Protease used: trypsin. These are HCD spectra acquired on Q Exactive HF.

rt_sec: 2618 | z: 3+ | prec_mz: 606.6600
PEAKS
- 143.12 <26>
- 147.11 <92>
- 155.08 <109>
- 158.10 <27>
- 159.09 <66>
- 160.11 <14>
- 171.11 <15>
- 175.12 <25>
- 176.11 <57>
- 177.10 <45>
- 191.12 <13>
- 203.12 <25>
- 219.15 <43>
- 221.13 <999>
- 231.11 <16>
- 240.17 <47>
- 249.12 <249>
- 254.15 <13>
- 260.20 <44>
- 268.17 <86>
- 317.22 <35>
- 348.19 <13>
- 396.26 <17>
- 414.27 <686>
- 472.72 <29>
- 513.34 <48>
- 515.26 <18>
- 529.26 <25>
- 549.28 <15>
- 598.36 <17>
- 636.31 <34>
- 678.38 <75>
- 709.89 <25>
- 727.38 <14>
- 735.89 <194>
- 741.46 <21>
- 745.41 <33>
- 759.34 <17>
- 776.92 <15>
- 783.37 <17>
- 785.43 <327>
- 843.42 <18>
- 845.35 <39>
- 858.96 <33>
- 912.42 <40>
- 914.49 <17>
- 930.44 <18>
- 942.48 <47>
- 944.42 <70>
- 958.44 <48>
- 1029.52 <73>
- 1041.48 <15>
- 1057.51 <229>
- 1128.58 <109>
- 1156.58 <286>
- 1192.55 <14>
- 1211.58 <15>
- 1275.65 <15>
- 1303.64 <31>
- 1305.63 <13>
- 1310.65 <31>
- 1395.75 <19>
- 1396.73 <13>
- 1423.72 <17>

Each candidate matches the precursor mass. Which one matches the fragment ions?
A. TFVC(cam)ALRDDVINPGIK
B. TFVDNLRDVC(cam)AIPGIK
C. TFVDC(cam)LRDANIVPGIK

Chosen: C (TFVDC(cam)LRDANIVPGIK).

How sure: 99%
Fragment ions:
m/z 221.13: a2
m/z 414.27: y4
m/z 785.43: y14 2+
m/z 249.12: b2
m/z 735.89: y13 2+
m/z 155.08: int. PG
m/z 147.11: y1
m/z 268.17: int. PGI
m/z 678.38: y12 2+
m/z 513.34: y5
m/z 260.20: y2
m/z 317.22: y3
m/z 858.96: y15 2+
m/z 143.12: int. GI-CO
m/z 396.26: y4-H2O
m/z 598.36: y11 2+
m/z 231.11: b2-H2O
m/z 776.92: y14-NH3 2+
m/z 171.11: int. GI
m/z 727.38: y13-NH3 2+
m/z 1192.55: b10
m/z 348.19: b3
m/z 254.15: int. VPG
m/z 1305.63: b11